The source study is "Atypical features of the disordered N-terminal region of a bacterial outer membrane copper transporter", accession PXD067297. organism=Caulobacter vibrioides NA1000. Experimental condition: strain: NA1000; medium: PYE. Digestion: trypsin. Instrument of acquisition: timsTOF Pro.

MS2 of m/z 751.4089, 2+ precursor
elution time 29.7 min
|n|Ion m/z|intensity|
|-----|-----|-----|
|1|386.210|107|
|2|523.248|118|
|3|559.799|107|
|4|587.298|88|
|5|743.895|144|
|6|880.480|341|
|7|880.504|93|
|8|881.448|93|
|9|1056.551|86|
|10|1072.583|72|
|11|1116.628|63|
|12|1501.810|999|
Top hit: GSIQHVLTYGVATR
Match confidence: low
Explained peaks:
b4 386.210
y8 880.480
b10 1056.551
y10 1116.628
parent 1501.810